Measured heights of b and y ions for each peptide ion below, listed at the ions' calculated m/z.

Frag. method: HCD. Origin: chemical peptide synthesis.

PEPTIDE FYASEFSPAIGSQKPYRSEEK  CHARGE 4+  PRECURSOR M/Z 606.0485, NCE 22
<pre>
1. (147.113 2) (y1)
2. (203.103 12) (y3++)
3. (276.155 2) (y2)
4. (311.139 41) (b2)
5. (382.176 14) (b3)
6. (469.208 3) (b4)
7. (474.584 2) (y12+++)
8. (530.614 25) (y14+++)
9. (559.625 7) (y15+++)
10. (598.251 3) (b5)
11. (608.648 13) (y16+++)
12. (626.320 3) (y10++)
13. (651.662 8) (y17+++)
14. (654.831 19) (y11++)
15. (680.673 40) (y18+++)
16. (704.352 100) (y19+++)
17. (711.373 9) (y12++)
18. (716.013 2) (b19+++)
19. (745.319 2) (b6)
20. (746.891 3) (y13++)
21. (758.706 10) (y20+++)
22. (759.027 15) (b20+++)
23. (795.418 33) (y14++)
24. (832.351 3) (b7)
25. (838.934 15) (y15++)
26. (912.468 13) (y16++)
27. (976.989 3) (y17++)
28. (1000.441 2) (b9)
29. (1020.505 3) (y18++)
</pre>

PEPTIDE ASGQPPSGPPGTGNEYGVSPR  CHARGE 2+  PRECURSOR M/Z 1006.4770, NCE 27
<pre>
1. (272.172 13) (y2)
2. (344.156 5) (b4)
3. (359.204 26) (y3)
4. (441.209 4) (b5)
5. (515.294 12) (y5)
6. (625.294 9) (b7)
7. (665.823 14) (y13++)
8. (678.357 8) (y6)
9. (682.315 15) (b8)
10. (779.368 6) (b9)
11. (786.376 4) (y16++)
12. (834.902 100) (y17++)
13. (921.442 4) (y8)
14. (978.464 9) (y9)
15. (1034.490 5) (b12)
16. (1136.533 9) (y11)
17. (1233.586 10) (y12)
18. (1330.639 40) (y13)
19. (1387.660 22) (y14)
20. (1474.692 7) (y15)
21. (1571.745 14) (y16)
</pre>

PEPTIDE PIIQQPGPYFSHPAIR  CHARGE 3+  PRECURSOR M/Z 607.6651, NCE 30
<pre>
1. (175.119 16) (y1)
2. (211.144 76) (b2)
3. (288.203 3) (y2)
4. (297.180 3) (y5++)
5. (324.228 17) (b3)
6. (414.230 4) (y7++)
7. (452.287 14) (b4)
8. (456.293 49) (y4)
9. (544.288 23) (y9++)
10. (572.799 17) (y10++)
11. (580.345 21) (b5)
12. (593.352 13) (y5)
13. (621.325 100) (y11++)
14. (680.384 24) (y6)
15. (685.354 8) (y12++)
16. (731.878 7) (b13++)
17. (734.420 9) (b7)
18. (749.383 9) (y13++)
19. (805.926 13) (y14++)
20. (827.452 15) (y7)
21. (990.516 6) (y8)
22. (1087.568 6) (y9)
23. (1144.590 6) (y10)
24. (1241.643 18) (y11)
</pre>

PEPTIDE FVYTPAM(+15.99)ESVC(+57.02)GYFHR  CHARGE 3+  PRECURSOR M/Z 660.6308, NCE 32
<pre>
1. (175.119 24) (y1)
2. (247.144 47) (b2)
3. (312.178 13) (y2)
4. (410.207 7) (b3)
5. (420.185 5) (y6++)
6. (459.246 19) (y3)
7. (511.255 5) (b4)
8. (513.235 3) (y8++)
9. (622.310 8) (y4)
10. (651.274 15) (y10++)
11. (679.331 31) (y5)
12. (679.345 31) (b6)
13. (686.792 8) (y11++)
14. (735.319 100) (y12++)
15. (785.842 16) (y13++)
16. (826.380 3) (b7)
17. (839.362 48) (y6)
18. (867.374 6) (y14++)
19. (938.430 20) (y7)
20. (1025.462 27) (y8)
21. (1154.505 21) (y9)
22. (1301.540 6) (y10)
23. (1301.554 6) (b11)
24. (1372.577 4) (y11)
25. (1469.630 5) (y12)
</pre>

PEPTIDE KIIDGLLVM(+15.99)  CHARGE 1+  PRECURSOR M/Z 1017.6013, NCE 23
<pre>
1. (166.053 2) (y1)
2. (265.122 5) (y2)
3. (470.297 33) (b4)
4. (548.311 20) (y5)
5. (640.403 26) (b6)
6. (663.338 6) (y6)
7. (753.487 47) (b7)
8. (776.422 7) (y7)
9. (852.555 100) (b8)
10. (889.506 4) (y8)
</pre>

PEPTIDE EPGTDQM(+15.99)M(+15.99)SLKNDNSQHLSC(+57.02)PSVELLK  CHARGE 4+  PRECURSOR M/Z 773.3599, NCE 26
<pre>
1. (147.113 25) (y1)
2. (227.103 10) (b2)
3. (260.197 10) (y2)
4. (373.281 6) (y3)
5. (393.242 13) (y7++)
6. (502.324 7) (y4)
7. (641.845 17) (y11++)
8. (656.998 22) (y17+++)
9. (694.693 10) (y18+++)
10. (705.874 7) (y12++)
11. (723.704 9) (y19+++)
12. (772.716 25) (y20+++)
13. (785.477 26) (y7)
14. (806.412 27) (y14++)
15. (821.727 40) (y21+++)
16. (864.414 69) (y22+++)
17. (902.756 100) (y23+++)
18. (920.947 28) (y16++)
19. (936.438 9) (y24+++)
20. (945.507 13) (y8)
21. (955.446 54) (y25+++)
22. (1032.539 42) (y9)
23. (1145.623 14) (y10)
</pre>

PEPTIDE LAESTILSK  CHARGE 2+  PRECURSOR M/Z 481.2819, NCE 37
<pre>
1. (147.113 33) (y1)
2. (185.128 92) (b2)
3. (234.145 86) (y2)
4. (314.171 11) (b3)
5. (347.229 100) (y3)
6. (401.203 1) (b4)
7. (460.313 22) (y4)
8. (502.251 9) (b5)
9. (561.361 16) (y5)
10. (615.335 4) (b6)
11. (648.393 37) (y6)
12. (777.435 49) (y7)
13. (848.472 44) (y8)
</pre>

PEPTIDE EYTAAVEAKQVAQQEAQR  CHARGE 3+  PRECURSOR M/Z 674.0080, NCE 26
<pre>
1. (175.119 6) (y1)
2. (293.113 17) (b2)
3. (303.178 4) (y2)
4. (316.162 1) (y5++)
5. (374.215 10) (y3)
6. (380.191 3) (y6++)
7. (394.161 8) (b3)
8. (415.709 4) (y7++)
9. (465.198 3) (b4)
10. (503.257 19) (y4)
11. (536.235 7) (b5)
12. (546.272 3) (b10++)
13. (593.320 11) (y10++)
14. (628.839 32) (y11++)
15. (631.316 26) (y5)
16. (631.325 26) (b12++)
17. (635.304 4) (b6)
18. (693.360 71) (y12++)
19. (742.894 100) (y13++)
20. (759.374 28) (y6)
21. (759.383 28) (b14++)
22. (778.413 98) (y14++)
23. (813.932 55) (y15++)
24. (830.411 33) (y7)
25. (835.383 1) (b8)
26. (864.455 94) (y16++)
27. (929.480 11) (y8)
28. (945.987 3) (y17++)
29. (963.478 1) (b9)
30. (1057.538 10) (y9)
31. (1091.537 3) (b10)
32. (1190.605 1) (b11)
33. (1256.671 1) (y11)
</pre>

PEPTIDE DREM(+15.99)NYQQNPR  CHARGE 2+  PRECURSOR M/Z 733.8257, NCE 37
<pre>
1. (175.119 32) (y1)
2. (272.135 34) (b2)
3. (272.172 100) (y2)
4. (386.215 37) (y3)
5. (401.178 19) (b3)
6. (413.163 6) (b6++)
7. (514.273 42) (y4)
8. (598.262 23) (y9++)
9. (642.332 54) (y5)
10. (662.256 11) (b5)
11. (676.312 50) (y10++)
12. (805.395 43) (y6)
13. (825.320 13) (b6)
14. (919.438 53) (y7)
15. (953.378 9) (b7)
16. (1081.437 9) (b8)
17. (1195.480 15) (b9)
</pre>

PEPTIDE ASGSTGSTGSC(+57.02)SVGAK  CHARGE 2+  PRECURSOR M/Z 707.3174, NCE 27
<pre>
1. (147.113 27) (y1)
2. (216.098 18) (b3)
3. (275.171 30) (y3)
4. (303.130 33) (b4)
5. (461.199 18) (b6)
6. (556.256 25) (y12++)
7. (628.283 23) (y14++)
8. (708.334 47) (y7)
9. (765.356 52) (y8)
10. (866.404 56) (y9)
11. (953.436 61) (y10)
12. (1010.457 100) (y11)
13. (1111.505 36) (y12)
</pre>

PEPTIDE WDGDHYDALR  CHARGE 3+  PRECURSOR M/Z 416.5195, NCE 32
<pre>
1. (175.119 62) (y1)
2. (288.203 17) (y2)
3. (306.114 1) (b5++)
4. (319.169 1) (y5++)
5. (359.240 89) (y3)
6. (387.698 76) (y6++)
7. (445.212 12) (y7++)
8. (473.723 33) (y8++)
9. (474.267 91) (y4)
10. (531.236 47) (y9++)
11. (611.221 1) (b5)
12. (637.330 100) (y5)
13. (774.389 10) (y6)
14. (889.416 2) (y7)
15. (946.438 1) (y8)
</pre>

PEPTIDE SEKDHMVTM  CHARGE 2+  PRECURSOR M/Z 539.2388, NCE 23
<pre>
1. (150.058 21) (y1)
2. (217.082 15) (b2)
3. (251.106 100) (y2)
4. (299.135 3) (b5++)
5. (345.177 1) (b3)
6. (350.174 6) (y3)
7. (364.655 12) (b6++)
8. (414.189 32) (b7++)
9. (431.202 12) (y7++)
10. (460.204 3) (b4)
11. (464.713 97) (b8++)
12. (481.215 4) (y4)
13. (495.723 3) (y8++)
14. (597.263 11) (b5)
15. (618.274 3) (y5)
16. (728.303 20) (b6)
17. (733.301 4) (y6)
18. (827.372 86) (b7)
19. (861.396 12) (y7)
20. (928.419 13) (b8)
21. (990.438 1) (y8)
</pre>

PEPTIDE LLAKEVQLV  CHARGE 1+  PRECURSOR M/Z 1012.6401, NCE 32
<pre>
1. (118.086 2) (y1)
2. (227.175 32) (b2)
3. (231.170 2) (y2)
4. (298.213 18) (b3)
5. (359.229 4) (y3)
6. (426.307 28) (b4)
7. (555.350 100) (b5)
8. (654.419 81) (b6)
9. (715.435 22) (y6)
10. (782.477 49) (b7)
11. (786.472 13) (y7)
12. (895.561 47) (b8)
</pre>

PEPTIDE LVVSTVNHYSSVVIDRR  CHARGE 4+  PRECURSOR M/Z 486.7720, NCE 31
<pre>
1. (166.114 46) (y2++)
2. (175.119 16) (y1)
3. (213.160 55) (b2)
4. (280.169 2) (y4++)
5. (329.703 3) (y5++)
6. (331.220 31) (y2)
7. (411.223 9) (y10+++)
8. (446.247 2) (y3)
9. (449.237 13) (y11+++)
10. (466.270 12) (y8++)
11. (482.260 13) (y12+++)
12. (515.943 34) (y13+++)
13. (544.953 78) (y14+++)
14. (547.801 38) (y9++)
15. (559.331 6) (y4)
16. (577.976 52) (y15+++)
17. (616.331 52) (y10++)
18. (658.399 2) (y5)
19. (673.352 90) (y11++)
20. (722.886 49) (y12++)
21. (773.410 55) (y13++)
22. (816.926 100) (y14++)
23. (866.460 5) (y15++)
</pre>